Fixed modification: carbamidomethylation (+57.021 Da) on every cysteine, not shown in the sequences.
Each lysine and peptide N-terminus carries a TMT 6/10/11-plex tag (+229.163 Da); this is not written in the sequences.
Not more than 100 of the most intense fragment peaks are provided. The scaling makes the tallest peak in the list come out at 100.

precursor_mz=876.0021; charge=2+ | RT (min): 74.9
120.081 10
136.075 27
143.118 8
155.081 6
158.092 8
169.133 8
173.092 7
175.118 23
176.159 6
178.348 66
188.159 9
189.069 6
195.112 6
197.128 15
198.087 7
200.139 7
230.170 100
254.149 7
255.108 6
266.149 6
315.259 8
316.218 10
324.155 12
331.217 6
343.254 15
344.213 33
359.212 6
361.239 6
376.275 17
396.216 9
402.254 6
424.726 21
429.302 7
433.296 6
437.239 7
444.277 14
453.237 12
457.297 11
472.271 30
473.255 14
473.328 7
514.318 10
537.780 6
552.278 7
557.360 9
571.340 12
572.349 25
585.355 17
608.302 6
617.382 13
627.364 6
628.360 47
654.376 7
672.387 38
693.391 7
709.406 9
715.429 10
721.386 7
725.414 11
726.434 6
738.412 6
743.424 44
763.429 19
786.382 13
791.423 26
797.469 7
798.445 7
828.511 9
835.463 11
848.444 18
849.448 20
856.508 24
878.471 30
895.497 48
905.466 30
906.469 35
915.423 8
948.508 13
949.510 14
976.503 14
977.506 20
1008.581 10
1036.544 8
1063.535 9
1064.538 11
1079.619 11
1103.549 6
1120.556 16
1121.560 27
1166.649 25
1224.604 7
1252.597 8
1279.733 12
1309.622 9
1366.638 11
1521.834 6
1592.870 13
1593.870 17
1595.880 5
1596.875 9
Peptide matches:
1. NQLSALPPELGNLR [99%]
Modifications: only the fixed ones
Formula: C74[13C]4H132N21[15N]O23
Error: -2.5 ppm
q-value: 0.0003
Stretches of unproven order: P8-E9, L10-L13
Fragment matches:
158.092	y(1)-NH3
175.118	y(1)
230.170	cleaved tag
316.218	a(1)
324.155	internal PPE
344.213	b(1)
437.239	internal LPPE
444.277	a(2)
472.271	b(2)
557.360	a(3)
572.349	y(5)
585.355	b(3)
608.302	internal PPELGN
654.376	b(4)-H2O
672.387	b(4)
715.429	a(5)
725.414	b(5)-H2O
743.424	b(5)
798.445	y(7)
828.511	a(6)
856.508	b(6)
878.471	y(8)-NH3
895.497	y(8)
1008.581	y(9)
1079.619	y(10)
1166.649	y(11)
1279.733	y(12)

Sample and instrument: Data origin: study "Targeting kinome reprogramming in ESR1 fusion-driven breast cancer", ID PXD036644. Species in the dataset: Homo sapiens and Mus musculus. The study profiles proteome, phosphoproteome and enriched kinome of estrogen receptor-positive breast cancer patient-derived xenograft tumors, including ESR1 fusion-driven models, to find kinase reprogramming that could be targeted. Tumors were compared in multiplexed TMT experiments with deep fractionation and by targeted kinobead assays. Sample details: material: patient-derived xenograft tumor; clinical group: ER-positive breast cancer; fraction: 04. The proteins had been digested by trypsin. Instrument and fragmentation method: LTQ Orbitrap, HCD.